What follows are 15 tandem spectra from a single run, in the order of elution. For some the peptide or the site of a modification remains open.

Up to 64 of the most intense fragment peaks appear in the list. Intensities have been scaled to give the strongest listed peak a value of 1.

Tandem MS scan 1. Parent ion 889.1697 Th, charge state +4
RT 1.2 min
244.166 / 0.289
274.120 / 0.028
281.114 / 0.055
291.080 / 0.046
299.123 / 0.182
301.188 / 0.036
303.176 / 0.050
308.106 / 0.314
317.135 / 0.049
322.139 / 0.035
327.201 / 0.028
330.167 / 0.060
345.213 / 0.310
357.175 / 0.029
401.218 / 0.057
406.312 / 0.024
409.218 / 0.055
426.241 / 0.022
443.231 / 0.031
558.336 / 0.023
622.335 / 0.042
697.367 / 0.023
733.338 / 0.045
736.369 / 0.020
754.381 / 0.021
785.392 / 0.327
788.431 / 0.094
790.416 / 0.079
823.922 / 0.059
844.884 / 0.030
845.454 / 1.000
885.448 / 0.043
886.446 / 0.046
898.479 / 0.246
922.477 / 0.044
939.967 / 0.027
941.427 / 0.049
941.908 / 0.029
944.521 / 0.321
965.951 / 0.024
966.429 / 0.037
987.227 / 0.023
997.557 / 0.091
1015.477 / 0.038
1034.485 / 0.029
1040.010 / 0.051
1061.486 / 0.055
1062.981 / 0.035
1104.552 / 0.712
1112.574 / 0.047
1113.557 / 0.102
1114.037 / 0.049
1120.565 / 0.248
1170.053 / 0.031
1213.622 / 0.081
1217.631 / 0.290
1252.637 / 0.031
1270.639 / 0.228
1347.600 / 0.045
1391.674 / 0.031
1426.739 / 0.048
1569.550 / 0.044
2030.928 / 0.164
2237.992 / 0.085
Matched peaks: 244.166 y2 | 274.120 internal LC[+57.0215] | 308.106 b2 | 327.201 y3-H2O | 345.213 y3 | 357.175 internal NLE | 401.218 internal WLT | 733.338 b7 | 788.431 y7 | 845.454 y8 | 885.448 y16-NH3^2 | 944.521 y9 | 1104.552 y10 | 1217.631 y11
Potential peptides:
* FC[+57.0215]PTGGISADNM[+15.9949]HSYLNLENVLC[+57.0215]VGGSWLTPK 0.90
Mods: carbamidomethylation on C2, oxidation on M12 and carbamidomethylation on C23
Theoretical neutral mass: 3552.6476 Da
Backbone bonds with an ion: 9 of 31
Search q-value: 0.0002

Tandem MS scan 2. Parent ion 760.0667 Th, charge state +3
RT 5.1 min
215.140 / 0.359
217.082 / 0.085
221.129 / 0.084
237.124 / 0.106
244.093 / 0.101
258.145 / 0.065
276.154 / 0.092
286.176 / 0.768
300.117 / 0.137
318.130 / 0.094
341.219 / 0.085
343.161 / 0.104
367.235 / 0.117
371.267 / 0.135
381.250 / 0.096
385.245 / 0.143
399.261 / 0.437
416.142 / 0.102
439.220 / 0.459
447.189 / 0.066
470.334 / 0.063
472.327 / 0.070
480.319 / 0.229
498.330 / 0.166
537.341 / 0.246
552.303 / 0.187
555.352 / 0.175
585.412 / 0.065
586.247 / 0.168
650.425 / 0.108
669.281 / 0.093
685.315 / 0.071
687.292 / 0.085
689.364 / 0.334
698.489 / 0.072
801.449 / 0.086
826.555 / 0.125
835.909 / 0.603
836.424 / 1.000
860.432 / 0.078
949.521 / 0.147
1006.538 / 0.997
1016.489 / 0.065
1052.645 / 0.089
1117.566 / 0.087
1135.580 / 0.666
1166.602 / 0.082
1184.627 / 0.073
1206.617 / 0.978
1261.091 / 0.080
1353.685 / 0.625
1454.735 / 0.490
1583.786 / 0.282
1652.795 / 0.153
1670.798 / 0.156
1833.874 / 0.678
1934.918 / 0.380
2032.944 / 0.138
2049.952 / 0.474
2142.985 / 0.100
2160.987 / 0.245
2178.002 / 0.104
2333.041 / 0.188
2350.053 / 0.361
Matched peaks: 472.327 y4 | 585.412 y5 | 698.489 y6 | 826.555 y7 | 1052.645 y9
Potential peptides:
* FKEPDFSFNNPEQLLALIR 0.90
Mods: none
Theoretical neutral mass: 2277.1794 Da
Backbone bonds with an ion: 5 of 18
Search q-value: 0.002

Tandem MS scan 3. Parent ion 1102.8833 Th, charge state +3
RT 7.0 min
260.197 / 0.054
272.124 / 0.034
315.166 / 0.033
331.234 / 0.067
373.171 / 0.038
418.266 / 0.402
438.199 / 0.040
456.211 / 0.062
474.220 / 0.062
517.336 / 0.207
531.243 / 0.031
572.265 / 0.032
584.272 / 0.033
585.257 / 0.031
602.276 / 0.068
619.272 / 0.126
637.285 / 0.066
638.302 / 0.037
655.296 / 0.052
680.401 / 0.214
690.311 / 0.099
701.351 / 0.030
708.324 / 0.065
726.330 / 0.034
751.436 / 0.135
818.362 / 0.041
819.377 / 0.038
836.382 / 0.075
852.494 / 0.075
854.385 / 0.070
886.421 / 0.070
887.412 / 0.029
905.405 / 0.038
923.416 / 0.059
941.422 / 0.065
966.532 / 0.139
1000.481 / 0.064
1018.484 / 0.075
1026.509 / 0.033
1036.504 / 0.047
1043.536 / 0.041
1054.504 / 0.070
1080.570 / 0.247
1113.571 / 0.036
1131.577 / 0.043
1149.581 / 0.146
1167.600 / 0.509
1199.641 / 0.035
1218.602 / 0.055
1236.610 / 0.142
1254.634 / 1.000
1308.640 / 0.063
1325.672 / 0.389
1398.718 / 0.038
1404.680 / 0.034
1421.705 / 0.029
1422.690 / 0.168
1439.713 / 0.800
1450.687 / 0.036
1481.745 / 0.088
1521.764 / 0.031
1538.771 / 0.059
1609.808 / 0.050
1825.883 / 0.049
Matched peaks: 315.166 y5^2 | 819.377 b8 | 887.412 y8 | 1404.680 b26-NH3^2
Potential peptides:
* NFTGGDLNVNMQKATLRLGQFNGNSFTSFK 0.40

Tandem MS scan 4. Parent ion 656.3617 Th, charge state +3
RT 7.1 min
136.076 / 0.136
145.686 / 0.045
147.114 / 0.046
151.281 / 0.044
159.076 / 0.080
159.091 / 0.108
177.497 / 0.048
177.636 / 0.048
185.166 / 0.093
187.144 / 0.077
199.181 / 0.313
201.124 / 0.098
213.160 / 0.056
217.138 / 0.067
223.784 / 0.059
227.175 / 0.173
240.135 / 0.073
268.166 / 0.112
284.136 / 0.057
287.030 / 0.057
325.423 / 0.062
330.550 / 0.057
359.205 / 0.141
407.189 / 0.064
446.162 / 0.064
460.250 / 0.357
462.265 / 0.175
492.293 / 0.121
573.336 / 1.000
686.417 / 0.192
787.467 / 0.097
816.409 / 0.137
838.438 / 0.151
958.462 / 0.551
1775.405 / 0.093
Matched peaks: none
Potential peptides: unknown

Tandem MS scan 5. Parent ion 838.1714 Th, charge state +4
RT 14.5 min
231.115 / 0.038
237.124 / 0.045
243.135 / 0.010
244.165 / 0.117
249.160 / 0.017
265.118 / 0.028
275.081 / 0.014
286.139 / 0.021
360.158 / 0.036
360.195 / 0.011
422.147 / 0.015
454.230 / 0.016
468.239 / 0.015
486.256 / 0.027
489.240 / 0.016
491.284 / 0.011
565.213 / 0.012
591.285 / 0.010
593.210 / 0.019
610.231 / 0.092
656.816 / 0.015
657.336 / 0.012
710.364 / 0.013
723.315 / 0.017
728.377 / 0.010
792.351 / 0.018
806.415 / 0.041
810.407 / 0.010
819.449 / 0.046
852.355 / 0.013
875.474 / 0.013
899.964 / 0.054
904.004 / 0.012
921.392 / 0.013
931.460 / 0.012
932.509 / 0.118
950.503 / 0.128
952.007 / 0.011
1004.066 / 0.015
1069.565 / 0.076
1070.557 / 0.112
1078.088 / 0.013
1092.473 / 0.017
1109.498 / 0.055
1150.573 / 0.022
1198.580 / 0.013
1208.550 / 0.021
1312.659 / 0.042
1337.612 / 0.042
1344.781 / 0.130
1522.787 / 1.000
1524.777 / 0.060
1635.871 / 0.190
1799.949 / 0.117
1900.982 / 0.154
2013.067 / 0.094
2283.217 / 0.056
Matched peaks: none
Potential peptides: unknown

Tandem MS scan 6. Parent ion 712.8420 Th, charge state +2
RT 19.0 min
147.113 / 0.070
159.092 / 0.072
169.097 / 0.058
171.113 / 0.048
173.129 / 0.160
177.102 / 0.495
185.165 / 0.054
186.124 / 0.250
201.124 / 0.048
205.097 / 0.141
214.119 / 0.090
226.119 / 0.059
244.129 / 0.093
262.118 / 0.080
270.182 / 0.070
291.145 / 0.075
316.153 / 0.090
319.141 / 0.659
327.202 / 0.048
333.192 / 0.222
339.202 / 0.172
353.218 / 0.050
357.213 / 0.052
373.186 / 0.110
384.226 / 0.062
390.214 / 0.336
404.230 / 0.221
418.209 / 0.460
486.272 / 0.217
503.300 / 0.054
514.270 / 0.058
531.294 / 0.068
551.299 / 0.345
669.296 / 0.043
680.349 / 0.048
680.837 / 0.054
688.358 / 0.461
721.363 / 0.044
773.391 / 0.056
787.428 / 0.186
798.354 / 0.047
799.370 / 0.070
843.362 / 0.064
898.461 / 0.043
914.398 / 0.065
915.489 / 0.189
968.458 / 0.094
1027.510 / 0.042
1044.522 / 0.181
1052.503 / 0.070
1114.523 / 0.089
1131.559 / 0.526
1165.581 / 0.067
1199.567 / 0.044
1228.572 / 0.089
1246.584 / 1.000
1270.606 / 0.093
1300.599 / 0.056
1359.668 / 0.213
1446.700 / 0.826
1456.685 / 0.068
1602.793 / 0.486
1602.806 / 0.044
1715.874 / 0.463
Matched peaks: none
Potential peptides: none found
Part of the spectrum fits: GFNVIGVSIDSEQVHFAWK, charge 3, m/z 711.70; its peaks: 147.113 y1 | 205.097 b2 | 319.141 b3 | 333.192 y2 | 404.230 y3 | 418.209 b4 | 531.294 b5 | 551.299 y4 | 688.358 y5 | 787.428 y6 | 915.489 y7 | 1044.522 y8 | 1131.559 y9 | 1246.584 y10 | 1359.668 y11 | 1446.700 y12 | 1602.793 y14 | 1715.874 y15

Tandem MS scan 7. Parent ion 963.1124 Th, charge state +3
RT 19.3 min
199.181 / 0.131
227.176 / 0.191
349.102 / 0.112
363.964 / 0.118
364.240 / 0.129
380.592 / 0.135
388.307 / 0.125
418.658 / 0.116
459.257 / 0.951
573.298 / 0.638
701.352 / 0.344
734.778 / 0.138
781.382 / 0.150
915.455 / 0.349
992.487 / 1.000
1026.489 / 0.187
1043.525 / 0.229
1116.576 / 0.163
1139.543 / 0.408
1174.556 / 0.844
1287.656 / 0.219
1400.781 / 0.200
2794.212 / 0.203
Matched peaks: none
Potential peptides: no peptide assigned

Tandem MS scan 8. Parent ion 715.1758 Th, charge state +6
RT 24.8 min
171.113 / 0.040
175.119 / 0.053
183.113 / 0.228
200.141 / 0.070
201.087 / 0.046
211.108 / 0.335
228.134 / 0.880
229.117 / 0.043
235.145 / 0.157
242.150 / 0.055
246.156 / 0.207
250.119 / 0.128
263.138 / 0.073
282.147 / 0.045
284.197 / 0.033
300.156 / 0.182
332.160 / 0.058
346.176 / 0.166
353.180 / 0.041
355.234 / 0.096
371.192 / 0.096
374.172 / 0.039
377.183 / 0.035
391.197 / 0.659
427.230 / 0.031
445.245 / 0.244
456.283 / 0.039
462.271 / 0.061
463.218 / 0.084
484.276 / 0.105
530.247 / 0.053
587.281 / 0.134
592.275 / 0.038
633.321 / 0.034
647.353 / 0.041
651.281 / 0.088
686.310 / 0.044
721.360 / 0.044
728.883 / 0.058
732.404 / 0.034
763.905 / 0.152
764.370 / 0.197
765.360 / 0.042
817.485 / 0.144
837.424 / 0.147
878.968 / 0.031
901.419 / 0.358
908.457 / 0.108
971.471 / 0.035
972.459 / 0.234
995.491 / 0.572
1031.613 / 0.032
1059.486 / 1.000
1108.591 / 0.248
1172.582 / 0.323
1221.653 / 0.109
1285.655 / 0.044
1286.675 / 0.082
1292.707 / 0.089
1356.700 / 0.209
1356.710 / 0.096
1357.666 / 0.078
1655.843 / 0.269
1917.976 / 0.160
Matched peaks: none
Potential peptides: none found
Part of the spectrum fits: LNYVEAVALISAHIM[+15.9949]EEAR, charge 3, m/z 715.71; its peaks: 175.119 y1 | 228.134 b2 | 246.156 y2 | 391.197 b3 | 651.281 y5 | 901.419 y7 | 972.459 y8 | 1059.486 y9 | 1285.655 y11 | 1356.700 y12 | 1655.843 y15 | 1917.976 y17

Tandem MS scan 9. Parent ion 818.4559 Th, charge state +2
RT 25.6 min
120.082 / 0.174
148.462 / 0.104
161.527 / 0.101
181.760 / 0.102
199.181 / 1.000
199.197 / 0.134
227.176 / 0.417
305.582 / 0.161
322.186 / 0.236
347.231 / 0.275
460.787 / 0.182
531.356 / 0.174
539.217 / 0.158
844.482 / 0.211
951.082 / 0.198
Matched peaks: 120.082 immonium F | 199.181 a2 | 227.176 b2 | 347.231 y3 | 531.356 y5
Potential peptides:
* LLLQDFEM[+15.9949]VALSLK 0.60

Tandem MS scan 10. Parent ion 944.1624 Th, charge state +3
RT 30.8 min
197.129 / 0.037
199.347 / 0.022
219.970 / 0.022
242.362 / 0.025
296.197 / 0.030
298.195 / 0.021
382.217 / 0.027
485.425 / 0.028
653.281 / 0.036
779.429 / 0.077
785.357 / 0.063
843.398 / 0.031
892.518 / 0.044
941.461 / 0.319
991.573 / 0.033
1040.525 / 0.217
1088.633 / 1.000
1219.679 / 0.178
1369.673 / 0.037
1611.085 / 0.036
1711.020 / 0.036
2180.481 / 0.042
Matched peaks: 197.129 internal PV | 779.429 y7 | 785.357 b6 | 892.518 y8 | 941.461 b8 | 991.573 y9 | 1040.525 b9 | 1088.633 y10 | 1219.679 y11 | 1369.673 b12
Potential peptides:
* EHYQQVGVVITDLEMPVISGFEVLK 0.90
Mods: none
Theoretical neutral mass: 2829.4623 Da
Backbone bonds with an ion: 9 of 24
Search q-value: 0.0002

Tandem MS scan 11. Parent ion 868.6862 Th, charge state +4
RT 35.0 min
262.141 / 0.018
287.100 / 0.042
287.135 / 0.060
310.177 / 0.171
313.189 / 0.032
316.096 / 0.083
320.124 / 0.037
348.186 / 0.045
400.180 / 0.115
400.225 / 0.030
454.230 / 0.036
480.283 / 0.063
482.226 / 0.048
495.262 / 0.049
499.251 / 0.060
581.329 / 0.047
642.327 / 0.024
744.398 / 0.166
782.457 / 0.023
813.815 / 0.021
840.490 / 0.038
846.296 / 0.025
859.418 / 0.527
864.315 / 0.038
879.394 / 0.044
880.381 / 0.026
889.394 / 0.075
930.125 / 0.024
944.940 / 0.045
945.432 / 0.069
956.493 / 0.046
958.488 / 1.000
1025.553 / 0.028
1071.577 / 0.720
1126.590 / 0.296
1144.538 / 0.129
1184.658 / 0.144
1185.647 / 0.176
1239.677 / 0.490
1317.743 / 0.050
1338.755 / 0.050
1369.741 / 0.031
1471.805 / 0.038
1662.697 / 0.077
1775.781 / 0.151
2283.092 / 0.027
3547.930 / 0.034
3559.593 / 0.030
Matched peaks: 287.135 internal TNA | 310.177 y2 | 313.189 internal PSK | 316.096 b3-H2O | 480.283 y4 | 581.329 y5 | 744.398 y6 | 846.296 b8-H2O | 859.418 y7 | 864.315 b8 | 879.394 b16-H2O^2 | 944.940 b17^2 | 958.488 y8 | 1071.577 y9 | 1144.538 b21^2 | 1184.658 y10 | 1369.741 y12 | 1662.697 b15 | 1775.781 b16
Potential peptides:
* EGM[+15.9949]SQSNNPSKEELDLIITNALIVDYTGIYK 0.90
Mods: oxidation on M3
Theoretical neutral mass: 3470.7127 Da
Backbone bonds with an ion: 13 of 30
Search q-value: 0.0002
Probable co-eluting peptide: DGNLVIGLSNIFFSNK, charge 2, m/z 869.47; its peaks: 287.100 b3 | 348.186 y3 | 499.251 b5 | 642.327 y5 | 956.493 y8 | 1126.590 y10 | 1239.677 y11

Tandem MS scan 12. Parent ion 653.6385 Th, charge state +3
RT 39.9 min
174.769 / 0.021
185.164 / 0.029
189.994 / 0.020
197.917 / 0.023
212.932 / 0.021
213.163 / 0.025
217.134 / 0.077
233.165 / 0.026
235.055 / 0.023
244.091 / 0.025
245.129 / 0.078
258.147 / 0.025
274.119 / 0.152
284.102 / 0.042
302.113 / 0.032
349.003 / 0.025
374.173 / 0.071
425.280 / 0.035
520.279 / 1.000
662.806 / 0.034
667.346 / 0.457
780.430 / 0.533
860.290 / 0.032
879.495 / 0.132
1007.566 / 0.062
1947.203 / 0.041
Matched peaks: 217.134 internal FP-CO | 244.091 internal NE | 245.129 internal FP | 258.147 y2-H2O | 274.119 a2 | 284.102 b2-H2O | 302.113 b2 | 374.173 internal PFE | 520.279 y4 | 667.346 y5 | 780.430 y6 | 879.495 y7 | 1007.566 y9
Potential peptides:
* DWNEFEMGAVLFPFEK 0.90
Mods: none
Theoretical neutral mass: 1957.8920 Da
Backbone bonds with an ion: 6 of 15
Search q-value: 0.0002

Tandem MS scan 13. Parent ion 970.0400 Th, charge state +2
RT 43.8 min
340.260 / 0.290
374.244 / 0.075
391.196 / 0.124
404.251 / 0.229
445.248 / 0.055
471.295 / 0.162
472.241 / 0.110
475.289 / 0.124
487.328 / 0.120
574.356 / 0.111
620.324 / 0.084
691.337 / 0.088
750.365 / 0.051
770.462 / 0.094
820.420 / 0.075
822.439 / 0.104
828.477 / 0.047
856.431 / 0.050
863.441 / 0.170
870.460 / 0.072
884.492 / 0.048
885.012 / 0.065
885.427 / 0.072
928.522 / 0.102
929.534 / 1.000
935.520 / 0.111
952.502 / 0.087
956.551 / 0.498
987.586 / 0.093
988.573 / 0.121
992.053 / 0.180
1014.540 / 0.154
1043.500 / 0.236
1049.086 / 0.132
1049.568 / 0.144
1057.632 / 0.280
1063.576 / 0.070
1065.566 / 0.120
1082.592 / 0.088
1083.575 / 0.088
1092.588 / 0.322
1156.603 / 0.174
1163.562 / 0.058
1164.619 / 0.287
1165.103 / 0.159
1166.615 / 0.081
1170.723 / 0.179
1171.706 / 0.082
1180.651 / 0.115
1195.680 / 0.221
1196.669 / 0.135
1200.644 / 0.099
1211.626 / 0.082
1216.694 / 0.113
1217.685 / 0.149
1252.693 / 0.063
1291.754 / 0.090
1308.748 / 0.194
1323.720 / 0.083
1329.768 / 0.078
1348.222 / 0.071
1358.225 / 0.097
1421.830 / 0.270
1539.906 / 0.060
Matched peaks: none
Potential peptides: not identified

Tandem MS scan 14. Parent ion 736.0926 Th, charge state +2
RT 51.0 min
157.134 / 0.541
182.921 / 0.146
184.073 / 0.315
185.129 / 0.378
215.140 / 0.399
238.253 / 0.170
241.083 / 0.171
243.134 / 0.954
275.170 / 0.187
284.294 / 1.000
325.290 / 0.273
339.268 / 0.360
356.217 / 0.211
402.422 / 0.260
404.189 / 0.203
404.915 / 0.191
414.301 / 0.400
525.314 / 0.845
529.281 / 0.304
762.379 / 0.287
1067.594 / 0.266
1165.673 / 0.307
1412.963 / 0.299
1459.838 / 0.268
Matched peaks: none
Potential peptides: none found

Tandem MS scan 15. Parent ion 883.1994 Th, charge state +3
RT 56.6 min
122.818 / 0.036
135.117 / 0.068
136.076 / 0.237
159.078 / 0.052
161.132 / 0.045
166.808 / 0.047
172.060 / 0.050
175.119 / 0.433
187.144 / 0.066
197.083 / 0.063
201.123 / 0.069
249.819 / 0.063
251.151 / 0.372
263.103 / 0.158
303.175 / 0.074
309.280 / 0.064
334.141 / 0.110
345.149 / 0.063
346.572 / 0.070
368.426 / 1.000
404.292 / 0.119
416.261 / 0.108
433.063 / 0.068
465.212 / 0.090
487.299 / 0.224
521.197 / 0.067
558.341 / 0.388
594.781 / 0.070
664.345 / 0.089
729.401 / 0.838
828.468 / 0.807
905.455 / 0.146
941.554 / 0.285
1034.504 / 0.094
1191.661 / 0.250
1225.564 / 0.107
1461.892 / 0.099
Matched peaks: none
Potential peptides: unknown

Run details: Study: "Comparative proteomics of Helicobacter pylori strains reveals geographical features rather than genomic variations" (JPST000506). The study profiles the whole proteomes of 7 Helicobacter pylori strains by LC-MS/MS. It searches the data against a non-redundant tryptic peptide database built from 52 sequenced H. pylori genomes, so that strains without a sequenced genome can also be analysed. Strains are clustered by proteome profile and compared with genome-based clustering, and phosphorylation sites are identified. Conditions of this sample: organism: Helicobacter pylori. Proteins were digested with trypsin.